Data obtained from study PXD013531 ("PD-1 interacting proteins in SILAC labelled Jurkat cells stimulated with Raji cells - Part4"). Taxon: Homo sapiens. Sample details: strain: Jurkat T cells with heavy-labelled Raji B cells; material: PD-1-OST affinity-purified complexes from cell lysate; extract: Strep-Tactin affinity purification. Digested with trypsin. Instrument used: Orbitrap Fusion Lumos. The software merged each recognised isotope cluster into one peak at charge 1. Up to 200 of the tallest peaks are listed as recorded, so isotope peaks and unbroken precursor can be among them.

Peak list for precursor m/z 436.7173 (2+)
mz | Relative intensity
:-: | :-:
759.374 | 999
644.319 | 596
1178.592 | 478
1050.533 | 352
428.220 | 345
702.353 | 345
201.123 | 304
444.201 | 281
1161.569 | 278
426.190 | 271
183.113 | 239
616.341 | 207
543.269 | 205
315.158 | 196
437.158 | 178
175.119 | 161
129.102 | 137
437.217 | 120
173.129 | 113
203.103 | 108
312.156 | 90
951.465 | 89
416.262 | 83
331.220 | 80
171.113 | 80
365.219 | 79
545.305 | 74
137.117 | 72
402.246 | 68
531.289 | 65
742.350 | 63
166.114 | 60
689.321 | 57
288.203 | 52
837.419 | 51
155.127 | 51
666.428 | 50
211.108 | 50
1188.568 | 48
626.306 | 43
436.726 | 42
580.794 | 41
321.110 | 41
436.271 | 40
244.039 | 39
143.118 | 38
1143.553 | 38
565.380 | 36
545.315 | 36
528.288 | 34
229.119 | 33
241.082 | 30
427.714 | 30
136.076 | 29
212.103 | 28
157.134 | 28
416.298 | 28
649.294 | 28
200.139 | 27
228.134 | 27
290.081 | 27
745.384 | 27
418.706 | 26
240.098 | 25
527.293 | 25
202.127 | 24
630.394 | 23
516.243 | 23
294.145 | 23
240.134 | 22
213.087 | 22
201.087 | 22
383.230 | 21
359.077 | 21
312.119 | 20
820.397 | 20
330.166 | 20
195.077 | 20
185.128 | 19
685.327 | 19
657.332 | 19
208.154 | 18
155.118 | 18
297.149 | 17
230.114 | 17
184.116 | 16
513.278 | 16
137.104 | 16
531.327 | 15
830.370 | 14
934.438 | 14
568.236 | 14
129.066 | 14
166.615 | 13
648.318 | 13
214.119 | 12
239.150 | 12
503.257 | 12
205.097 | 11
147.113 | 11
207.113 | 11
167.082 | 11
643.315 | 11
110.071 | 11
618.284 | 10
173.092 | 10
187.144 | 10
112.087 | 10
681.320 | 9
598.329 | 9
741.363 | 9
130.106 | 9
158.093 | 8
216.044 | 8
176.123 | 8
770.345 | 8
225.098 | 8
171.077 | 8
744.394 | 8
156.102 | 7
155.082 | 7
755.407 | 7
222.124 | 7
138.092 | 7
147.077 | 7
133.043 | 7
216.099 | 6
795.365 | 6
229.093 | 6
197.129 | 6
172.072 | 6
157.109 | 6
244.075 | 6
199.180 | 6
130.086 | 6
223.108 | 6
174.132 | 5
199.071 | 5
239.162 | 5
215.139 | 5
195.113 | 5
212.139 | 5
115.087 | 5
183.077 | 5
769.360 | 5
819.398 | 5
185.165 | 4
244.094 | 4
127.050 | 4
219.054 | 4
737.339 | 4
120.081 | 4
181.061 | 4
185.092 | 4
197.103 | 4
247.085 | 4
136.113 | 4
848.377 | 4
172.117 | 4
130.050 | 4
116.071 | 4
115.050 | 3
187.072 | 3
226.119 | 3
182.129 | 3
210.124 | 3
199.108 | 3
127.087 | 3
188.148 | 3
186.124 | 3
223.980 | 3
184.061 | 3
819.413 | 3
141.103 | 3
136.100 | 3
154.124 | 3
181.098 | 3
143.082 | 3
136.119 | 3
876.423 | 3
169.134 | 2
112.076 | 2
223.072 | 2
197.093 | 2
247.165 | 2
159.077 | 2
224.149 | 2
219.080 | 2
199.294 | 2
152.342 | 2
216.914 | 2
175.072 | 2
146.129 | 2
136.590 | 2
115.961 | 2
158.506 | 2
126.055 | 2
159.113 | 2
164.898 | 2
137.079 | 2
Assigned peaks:
m/z 155.127: y1 +K[Label:13C(6)15N(2)]
m/z 315.158: y2 +C[Carbamidomethyl]
m/z 444.201: y3 +E
m/z 543.269: y4 +V
m/z 644.319: y5 +T
m/z 229.119: b2 +EV
m/z 330.166: b3 +T
m/z 137.117: y1-H2O
m/z 297.149: y2-H2O
m/z 426.190: y3-H2O
m/z 626.306: y5-H2O
m/z 211.108: b2-H2O
m/z 312.156: b3-H2O
m/z 201.123: a2
m/z 427.714: precursor-H2O^2
m/z 133.043: imm C(cam)
m/z 202.127: a2+i
Top candidate: EVTVEC[Carbamidomethyl]K[Label:13C(6)15N(2)] [high, 99%]
Error: -0.0 ppm | Explained intensity: 25% | Bond coverage: 5 of 6 | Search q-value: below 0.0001 | Source protein: Sodium/potassium-transporting ATPase subunit beta-3 (ATP1B3, P54709) | Position in protein: 245-251 | Protein's organism: Homo sapiens | Precursor neutral mass: 871.420 Da | Residues the ladder does not order: E1-V2